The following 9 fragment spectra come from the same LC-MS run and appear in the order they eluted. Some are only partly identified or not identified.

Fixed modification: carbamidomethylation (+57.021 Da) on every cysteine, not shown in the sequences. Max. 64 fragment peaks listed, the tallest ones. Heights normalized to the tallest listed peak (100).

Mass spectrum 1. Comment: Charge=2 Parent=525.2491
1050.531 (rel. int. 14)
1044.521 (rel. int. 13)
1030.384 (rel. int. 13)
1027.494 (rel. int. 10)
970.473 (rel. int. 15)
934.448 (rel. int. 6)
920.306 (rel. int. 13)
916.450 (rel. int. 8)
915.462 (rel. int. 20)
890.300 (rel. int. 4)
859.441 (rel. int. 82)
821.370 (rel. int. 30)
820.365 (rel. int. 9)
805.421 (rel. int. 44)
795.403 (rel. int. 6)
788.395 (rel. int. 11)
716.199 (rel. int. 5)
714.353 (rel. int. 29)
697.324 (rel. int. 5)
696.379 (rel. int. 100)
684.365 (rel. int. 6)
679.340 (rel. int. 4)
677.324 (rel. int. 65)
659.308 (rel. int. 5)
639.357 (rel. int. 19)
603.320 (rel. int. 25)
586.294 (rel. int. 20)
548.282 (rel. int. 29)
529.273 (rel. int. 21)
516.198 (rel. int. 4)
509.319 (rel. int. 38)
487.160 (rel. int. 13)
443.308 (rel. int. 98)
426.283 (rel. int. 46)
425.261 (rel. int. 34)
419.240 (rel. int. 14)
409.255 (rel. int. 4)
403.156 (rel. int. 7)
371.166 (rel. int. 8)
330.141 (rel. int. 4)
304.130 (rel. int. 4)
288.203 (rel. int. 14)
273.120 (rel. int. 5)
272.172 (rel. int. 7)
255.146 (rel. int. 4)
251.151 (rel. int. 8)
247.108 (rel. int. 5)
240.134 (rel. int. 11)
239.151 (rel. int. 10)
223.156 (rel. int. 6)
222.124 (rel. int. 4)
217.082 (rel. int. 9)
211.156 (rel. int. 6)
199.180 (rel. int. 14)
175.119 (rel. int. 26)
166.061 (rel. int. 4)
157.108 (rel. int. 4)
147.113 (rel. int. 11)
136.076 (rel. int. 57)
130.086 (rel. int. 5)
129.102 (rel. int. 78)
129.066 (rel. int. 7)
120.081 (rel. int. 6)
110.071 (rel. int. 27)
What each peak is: {"F immonium": 120.081, "y1-H2O": 157.108, "y1": 175.119, "a2": 217.082, "y2-NH3": 255.146, "y2": 272.172, "y3": 419.240, "y4": 548.282, "y5-H2O": 659.308, "y5": 677.324, "y6-NH3": 788.395, "y6": 805.421, "y7-H2O": 916.450}
ID: DEKEEFPR
Confidence: near certain, 99%
Probably co-isolated: KQSGGAGQYGDVHIR, charge 3, m/z 524.93; its peaks: y2 288.203, y3 425.261, b6 529.273, b7 586.294, y5 639.357, y6 696.379, b8 714.353, y7 859.441, y9 1044.521

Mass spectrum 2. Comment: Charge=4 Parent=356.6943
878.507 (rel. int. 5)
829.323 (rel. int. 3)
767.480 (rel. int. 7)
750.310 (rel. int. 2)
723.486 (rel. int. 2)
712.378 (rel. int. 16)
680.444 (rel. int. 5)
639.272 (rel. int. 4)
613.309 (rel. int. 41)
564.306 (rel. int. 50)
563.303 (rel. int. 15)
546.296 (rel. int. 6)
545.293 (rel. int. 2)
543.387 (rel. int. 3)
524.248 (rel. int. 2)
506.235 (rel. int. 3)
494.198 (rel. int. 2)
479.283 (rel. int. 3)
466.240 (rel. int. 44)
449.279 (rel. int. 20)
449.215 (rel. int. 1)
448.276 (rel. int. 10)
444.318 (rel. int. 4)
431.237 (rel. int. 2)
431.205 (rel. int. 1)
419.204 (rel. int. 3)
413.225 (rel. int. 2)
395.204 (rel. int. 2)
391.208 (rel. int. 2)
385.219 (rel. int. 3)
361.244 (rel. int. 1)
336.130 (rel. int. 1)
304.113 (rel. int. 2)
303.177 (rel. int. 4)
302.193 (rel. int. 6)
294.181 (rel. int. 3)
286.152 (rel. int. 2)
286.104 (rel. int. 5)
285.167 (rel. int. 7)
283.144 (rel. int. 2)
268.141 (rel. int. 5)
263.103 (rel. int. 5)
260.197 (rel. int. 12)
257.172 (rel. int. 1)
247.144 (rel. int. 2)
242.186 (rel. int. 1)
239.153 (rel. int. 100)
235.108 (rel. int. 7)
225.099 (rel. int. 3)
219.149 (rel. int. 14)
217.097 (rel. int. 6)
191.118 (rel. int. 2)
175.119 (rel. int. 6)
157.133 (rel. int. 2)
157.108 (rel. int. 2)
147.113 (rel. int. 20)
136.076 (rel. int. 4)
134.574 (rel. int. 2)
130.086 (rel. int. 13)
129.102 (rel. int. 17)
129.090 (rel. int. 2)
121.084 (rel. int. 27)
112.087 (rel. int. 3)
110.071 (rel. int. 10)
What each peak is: {"H immonium": 110.071, "R-NH3 immonium": 112.087, "y1-H2O": 129.102, "y1-NH3": 130.086, "b2-NH3++": 134.574, "y1": 147.113, "y2-H2O": 242.186, "a2": 257.172, "y2": 260.197, "b2-NH3": 268.141, "b2": 285.167, "b3": 413.225, "y4": 444.318, "y5": 543.387, "y6": 680.444, "y7": 767.480, "y8-H2O": 878.507}
ID: RQQDESHVAILK
Confidence: very likely, 90%

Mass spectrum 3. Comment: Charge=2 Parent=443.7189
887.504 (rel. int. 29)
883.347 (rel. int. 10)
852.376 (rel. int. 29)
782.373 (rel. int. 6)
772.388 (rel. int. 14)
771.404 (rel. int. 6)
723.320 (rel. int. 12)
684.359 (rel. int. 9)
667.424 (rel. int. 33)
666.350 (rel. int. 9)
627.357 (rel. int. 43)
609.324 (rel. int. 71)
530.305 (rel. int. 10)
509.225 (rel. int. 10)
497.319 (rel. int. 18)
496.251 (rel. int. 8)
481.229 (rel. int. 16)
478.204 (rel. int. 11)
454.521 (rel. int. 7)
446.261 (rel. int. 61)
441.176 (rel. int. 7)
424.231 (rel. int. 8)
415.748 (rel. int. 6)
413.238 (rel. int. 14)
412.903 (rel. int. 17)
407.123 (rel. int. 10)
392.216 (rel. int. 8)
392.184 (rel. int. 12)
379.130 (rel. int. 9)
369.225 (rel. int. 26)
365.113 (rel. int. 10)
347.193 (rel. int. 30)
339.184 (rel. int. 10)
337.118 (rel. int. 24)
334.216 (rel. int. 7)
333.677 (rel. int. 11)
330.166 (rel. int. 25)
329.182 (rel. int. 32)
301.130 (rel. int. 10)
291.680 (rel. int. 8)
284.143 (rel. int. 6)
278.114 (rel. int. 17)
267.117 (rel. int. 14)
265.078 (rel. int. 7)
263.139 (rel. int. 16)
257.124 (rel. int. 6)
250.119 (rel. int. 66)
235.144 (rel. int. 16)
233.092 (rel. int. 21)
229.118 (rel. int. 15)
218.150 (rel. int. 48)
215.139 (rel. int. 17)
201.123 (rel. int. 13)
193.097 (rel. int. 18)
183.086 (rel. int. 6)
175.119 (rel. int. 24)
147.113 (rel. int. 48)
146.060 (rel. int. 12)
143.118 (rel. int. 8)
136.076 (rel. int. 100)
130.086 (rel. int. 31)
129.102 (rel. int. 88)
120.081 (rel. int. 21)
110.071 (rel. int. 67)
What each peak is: {"y1-H2O": 129.102, "y1-NH3": 130.086, "Y immonium": 136.076, "y1": 147.113, "y2-NH3": 201.123, "y2": 218.150, "internal VE": 229.118, "internal YV-CO": 235.144, "a2": 250.119, "internal YV": 263.139, "b2": 278.114, "y3-H2O": 329.182, "y3-NH3": 330.166, "y3": 347.193, "internal YVE": 392.184, "b3": 441.176, "y4": 446.261, "y5": 609.324, "y6": 772.388}
ID: NYYVEAK
Confidence: near certain, 99%

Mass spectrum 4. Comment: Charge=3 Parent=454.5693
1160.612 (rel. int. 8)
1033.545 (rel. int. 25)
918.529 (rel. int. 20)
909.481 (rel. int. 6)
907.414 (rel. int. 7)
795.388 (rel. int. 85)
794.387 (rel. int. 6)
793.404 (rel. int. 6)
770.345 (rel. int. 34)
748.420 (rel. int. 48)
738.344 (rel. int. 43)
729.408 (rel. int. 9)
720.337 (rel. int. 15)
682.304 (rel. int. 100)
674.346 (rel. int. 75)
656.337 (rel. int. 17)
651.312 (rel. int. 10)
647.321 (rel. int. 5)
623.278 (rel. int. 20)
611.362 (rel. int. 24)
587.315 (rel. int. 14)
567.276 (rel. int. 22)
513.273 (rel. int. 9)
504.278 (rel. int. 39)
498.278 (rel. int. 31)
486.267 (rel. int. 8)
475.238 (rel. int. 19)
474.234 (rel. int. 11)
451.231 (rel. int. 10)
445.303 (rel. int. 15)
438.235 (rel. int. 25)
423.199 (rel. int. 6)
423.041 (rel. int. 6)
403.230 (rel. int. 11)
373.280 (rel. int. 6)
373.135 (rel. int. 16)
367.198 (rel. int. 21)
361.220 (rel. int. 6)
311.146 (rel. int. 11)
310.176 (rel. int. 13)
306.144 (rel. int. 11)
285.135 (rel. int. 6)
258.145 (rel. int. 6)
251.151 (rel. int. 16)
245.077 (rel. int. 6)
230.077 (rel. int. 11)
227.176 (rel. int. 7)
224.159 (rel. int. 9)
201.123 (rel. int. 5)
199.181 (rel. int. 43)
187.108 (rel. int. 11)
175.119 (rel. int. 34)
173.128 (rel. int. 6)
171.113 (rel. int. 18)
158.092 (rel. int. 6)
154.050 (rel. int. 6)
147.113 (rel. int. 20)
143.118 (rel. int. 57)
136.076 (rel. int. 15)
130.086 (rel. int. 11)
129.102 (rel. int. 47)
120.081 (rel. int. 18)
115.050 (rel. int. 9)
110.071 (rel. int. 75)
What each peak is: {"H immonium": 110.071, "b2": 115.050, "y1-NH3": 158.092, "y1": 175.119, "b3": 230.077, "y3": 361.220, "internal DGIH": 423.199, "internal HIHS": 475.238, "y4": 498.278, "y5": 611.362, "y6": 748.420, "y8": 918.529, "y9": 1033.545}
ID: GGDVDGIHIHSVR
Confidence: near certain, 99%

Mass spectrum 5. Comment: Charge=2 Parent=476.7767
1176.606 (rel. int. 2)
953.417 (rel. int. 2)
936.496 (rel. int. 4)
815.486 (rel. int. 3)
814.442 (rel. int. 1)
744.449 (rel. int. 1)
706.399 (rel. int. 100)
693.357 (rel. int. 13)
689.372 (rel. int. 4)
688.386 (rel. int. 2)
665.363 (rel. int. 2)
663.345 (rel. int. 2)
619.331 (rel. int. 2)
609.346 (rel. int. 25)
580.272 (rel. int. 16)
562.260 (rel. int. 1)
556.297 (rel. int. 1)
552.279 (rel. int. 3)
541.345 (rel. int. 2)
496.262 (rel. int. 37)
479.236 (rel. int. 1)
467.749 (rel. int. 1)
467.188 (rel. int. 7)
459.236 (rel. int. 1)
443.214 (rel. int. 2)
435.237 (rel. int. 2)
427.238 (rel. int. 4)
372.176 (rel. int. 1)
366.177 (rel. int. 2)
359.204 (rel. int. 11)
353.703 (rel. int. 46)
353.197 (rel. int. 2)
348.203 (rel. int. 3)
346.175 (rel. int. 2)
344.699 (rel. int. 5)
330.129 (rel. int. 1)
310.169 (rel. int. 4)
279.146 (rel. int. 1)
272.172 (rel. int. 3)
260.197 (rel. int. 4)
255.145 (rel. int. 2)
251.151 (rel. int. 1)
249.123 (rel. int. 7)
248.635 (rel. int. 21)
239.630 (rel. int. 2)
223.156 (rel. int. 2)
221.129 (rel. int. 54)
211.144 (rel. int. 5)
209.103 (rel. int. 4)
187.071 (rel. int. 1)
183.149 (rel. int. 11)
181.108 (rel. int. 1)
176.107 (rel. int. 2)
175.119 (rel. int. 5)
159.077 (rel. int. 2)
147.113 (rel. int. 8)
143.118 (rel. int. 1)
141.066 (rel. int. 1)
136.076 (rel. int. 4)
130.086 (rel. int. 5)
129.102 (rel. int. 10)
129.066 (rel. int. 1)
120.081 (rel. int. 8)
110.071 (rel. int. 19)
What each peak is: {"H immonium": 110.071, "y1-H2O": 129.102, "y1-NH3": 130.086, "y1": 147.113, "y2": 260.197, "b4": 467.188, "a5": 552.279, "b5-H2O": 562.260, "b5": 580.272, "a6": 665.363, "b6": 693.357, "y7": 815.486}
ID: HEAELLLK
Confidence: likely, 65%
Runners-up: HAEELLLK - long shot, 20%
These differ by one swap of neighbours.

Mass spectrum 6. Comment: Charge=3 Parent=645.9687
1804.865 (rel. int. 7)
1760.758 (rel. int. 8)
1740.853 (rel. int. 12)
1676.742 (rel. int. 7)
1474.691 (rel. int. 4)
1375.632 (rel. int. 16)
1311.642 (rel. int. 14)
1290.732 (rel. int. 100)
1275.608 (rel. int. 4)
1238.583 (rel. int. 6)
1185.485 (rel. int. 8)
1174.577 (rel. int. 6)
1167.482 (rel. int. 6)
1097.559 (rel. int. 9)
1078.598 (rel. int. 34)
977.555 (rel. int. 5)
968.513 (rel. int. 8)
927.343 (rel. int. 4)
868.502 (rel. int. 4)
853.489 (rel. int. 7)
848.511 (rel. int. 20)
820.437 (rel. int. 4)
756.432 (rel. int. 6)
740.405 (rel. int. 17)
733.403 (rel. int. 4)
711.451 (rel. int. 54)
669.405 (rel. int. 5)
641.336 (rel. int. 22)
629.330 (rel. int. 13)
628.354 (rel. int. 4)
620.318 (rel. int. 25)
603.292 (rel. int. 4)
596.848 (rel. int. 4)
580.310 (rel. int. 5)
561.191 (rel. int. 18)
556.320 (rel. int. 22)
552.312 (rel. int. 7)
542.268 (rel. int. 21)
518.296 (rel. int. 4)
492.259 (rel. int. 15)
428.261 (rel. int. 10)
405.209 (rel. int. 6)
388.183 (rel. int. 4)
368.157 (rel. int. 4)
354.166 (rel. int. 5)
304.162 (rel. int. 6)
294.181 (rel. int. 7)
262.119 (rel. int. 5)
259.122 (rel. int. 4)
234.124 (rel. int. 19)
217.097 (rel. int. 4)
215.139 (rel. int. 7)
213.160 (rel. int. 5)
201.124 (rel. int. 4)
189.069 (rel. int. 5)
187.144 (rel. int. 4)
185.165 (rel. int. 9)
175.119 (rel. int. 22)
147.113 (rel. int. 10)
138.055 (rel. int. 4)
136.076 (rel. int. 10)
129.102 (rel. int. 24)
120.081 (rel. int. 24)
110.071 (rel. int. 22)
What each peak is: {"H immonium": 110.071, "y1": 175.119, "b2": 189.069, "y4-CH4SO": 428.261, "y4": 492.259, "y5-CH4SO": 556.320, "y5-NH3": 603.292, "y5": 620.318, "y6-CH4SO": 669.405, "y6": 733.403, "y7-CH4SO": 756.432, "y7": 820.437, "y11-CH4SO": 1174.577, "b12-H2O": 1185.485, "y12": 1375.632, "y13": 1474.691, "y17-CH4SO": 1740.853, "y17": 1804.865}
ID: MGSSVVHDDTSSIQGM(ox)IR
Confidence: near certain, 99%

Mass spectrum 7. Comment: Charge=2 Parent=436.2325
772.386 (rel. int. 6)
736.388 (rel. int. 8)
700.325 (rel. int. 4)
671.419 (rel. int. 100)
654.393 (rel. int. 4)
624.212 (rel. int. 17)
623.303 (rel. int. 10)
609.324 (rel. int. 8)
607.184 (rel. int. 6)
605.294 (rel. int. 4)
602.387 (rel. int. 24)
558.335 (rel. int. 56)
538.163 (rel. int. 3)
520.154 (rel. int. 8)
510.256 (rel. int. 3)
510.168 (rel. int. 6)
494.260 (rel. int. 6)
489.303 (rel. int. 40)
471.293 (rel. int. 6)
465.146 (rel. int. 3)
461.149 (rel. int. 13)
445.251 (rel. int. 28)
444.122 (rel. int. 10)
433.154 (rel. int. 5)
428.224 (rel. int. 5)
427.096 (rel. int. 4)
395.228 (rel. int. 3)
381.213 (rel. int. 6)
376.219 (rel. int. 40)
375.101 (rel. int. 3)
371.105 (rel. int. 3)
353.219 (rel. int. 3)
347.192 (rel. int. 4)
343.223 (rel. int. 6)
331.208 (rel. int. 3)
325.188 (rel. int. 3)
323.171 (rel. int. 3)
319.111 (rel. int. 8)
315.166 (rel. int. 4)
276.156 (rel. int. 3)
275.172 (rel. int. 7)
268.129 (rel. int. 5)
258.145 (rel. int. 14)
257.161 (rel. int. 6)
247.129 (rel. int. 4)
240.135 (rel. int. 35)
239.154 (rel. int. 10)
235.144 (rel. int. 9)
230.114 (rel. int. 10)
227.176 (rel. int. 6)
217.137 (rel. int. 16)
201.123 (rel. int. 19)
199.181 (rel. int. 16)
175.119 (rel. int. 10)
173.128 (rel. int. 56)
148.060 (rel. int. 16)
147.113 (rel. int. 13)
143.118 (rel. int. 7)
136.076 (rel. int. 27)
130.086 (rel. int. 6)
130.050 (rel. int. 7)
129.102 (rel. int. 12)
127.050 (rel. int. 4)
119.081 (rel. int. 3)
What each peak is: {"y1-H2O": 129.102, "y1-NH3": 130.086, "Y immonium": 136.076, "y1": 147.113, "a2": 235.144, "y3": 395.228, "y4": 510.256, "y5": 609.324, "y6": 772.386}
ID: VYVDFTK
Confidence: very likely, 90%

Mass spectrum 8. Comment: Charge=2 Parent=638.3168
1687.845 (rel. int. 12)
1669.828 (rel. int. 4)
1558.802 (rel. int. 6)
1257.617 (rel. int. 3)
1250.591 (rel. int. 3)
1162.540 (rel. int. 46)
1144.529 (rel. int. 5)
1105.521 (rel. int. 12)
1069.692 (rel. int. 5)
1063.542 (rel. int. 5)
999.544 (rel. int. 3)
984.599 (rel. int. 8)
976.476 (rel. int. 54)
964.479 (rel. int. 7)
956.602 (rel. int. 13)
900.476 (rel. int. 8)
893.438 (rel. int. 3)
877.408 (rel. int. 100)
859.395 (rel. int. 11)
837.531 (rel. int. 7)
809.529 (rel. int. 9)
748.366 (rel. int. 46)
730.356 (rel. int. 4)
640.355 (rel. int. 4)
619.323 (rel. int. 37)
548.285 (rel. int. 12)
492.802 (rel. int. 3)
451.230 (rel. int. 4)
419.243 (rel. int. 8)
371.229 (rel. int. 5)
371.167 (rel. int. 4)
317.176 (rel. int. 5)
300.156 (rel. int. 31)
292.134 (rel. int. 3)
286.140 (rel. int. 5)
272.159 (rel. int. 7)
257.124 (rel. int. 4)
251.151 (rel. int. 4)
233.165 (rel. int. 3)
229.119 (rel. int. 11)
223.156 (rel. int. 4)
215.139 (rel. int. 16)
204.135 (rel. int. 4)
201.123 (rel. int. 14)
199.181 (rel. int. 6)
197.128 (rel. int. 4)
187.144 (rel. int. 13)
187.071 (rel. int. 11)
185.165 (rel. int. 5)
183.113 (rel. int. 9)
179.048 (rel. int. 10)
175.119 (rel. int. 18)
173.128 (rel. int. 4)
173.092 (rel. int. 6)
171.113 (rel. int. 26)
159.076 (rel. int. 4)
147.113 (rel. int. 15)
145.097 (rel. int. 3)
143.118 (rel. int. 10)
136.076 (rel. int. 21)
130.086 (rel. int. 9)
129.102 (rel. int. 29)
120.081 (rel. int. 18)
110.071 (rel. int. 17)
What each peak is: {"a2": 143.118, "internal GE-CO": 159.076, "b2": 171.113, "y1": 175.119, "internal GE": 187.071, "internal EV-CO": 201.123, "internal EV": 229.119, "a3": 272.159, "internal GEV": 286.140, "b3": 300.156, "y3": 419.243, "y4": 548.285, "y5": 619.323, "y6-H2O": 730.356, "y6": 748.366, "y7-H2O": 859.395, "y7": 877.408, "y8": 976.476, "y9": 1105.521, "y10-H2O": 1144.529, "y10": 1162.540}
ID: LGEVEEAEMLR
Confidence: near certain, 99%

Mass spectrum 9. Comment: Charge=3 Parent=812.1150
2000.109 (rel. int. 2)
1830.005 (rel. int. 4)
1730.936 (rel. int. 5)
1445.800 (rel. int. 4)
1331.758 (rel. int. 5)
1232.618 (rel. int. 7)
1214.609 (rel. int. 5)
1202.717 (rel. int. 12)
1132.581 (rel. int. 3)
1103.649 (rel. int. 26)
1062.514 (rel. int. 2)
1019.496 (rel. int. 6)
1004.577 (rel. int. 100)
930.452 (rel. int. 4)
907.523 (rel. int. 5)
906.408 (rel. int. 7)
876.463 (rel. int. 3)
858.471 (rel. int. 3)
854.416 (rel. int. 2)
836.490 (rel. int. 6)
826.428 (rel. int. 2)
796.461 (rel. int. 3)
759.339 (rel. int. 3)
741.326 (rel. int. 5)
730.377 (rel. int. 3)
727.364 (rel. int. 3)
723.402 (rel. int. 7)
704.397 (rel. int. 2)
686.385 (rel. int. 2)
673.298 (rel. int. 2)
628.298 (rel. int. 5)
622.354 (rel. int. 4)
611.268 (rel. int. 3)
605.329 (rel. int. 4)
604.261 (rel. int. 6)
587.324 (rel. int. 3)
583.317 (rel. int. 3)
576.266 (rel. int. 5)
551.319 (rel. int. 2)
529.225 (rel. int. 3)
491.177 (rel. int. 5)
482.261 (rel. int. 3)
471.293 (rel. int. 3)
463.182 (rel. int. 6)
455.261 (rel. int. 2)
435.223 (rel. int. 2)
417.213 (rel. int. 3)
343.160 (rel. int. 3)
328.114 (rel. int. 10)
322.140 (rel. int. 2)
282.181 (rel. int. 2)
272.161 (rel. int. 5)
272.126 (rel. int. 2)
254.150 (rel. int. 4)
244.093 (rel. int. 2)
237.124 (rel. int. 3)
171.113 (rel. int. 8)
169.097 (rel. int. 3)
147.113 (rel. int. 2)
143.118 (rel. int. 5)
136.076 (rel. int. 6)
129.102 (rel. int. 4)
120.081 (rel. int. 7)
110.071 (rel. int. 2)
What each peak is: {"F immonium": 120.081, "y1-H2O": 129.102, "Y immonium": 136.076, "a2": 143.118, "y1": 147.113, "internal PA": 169.097, "b2": 171.113, "internal NE": 244.093, "b3-H2O": 254.150, "internal VGD": 272.126, "b3": 272.161, "internal PAL": 282.181, "internal TYG": 322.140, "internal DLN": 343.160, "b4-H2O": 417.213, "b4": 435.223, "y4": 551.319, "b6-H2O": 587.324, "b6": 605.329, "y5": 622.354, "b7-H2O": 686.385, "b7": 704.397, "y6": 723.402, "y7": 836.490, "y8": 907.523, "y9": 1004.577, "y10": 1103.649, "y11": 1202.717, "b12-H2O": 1214.609, "b12": 1232.618, "y12": 1331.758, "y13": 1445.800, "y16": 1730.936, "y17": 1830.005, "y19": 2000.109}
ID: VATYGIVGDLNEVVPALTAEFKK
Confidence: near certain, 99%

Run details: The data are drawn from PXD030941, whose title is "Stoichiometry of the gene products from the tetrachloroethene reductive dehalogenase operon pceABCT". The proteins underwent trypsin digestion. The peptides were measured on Orbitrap Exploris 480.